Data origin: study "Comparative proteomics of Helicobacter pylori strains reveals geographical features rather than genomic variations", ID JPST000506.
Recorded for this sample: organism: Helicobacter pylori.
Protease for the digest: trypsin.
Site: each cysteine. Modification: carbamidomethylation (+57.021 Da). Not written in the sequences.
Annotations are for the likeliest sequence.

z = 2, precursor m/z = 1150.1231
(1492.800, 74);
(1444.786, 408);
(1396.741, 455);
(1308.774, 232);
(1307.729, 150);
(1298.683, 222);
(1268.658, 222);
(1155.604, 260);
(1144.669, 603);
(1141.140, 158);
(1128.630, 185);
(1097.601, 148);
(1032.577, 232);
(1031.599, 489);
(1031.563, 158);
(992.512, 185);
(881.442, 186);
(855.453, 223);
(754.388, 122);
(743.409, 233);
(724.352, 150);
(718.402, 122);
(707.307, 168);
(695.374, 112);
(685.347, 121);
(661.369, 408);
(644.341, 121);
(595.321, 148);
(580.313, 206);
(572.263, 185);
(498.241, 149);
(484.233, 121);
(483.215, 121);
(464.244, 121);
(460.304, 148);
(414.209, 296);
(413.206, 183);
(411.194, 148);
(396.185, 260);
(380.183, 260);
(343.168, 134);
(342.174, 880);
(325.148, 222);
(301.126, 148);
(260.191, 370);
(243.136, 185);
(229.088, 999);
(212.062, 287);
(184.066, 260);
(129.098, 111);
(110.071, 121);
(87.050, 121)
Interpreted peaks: 260.191 = y2 | 460.304 = y4 | 661.369 = y6 | 1031.563 = y10 | 1144.669 = y11 | 1307.729 = y12 | 1444.786 = y13 | 229.088 = b2 | 342.174 = b3 | 413.206 = b4 | 855.453 = b8 | 992.512 = b9 | 1155.604 = b10 | 1268.658 = b11 | 1396.741 = b13 | 644.341 = y6-NH3 | 212.062 = b2-NH3 | 325.148 = b3-NH3 | 396.185 = b4-NH3 | 483.215 = b5-NH3 | 595.321 = b6-H2O | 724.352 = b7-H2O | 1492.800 = b14-NH3 | 1141.140 = prec-H2O(2+) | 243.136 = int(LE) | 301.126 = int(HY) | 414.209 = int(LHY) | 110.071 = H immonium
Proposed peptide: NNIASLELHYLGAIENSSLLK
Match probability: 99%
Modified residues: none | Theoretical neutral mass: 2298.2220 Da | Mass error: +4.2 ppm | Backbone bonds with an ion: 11 of 20 | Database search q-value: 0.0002 | Species: Helicobacter pylori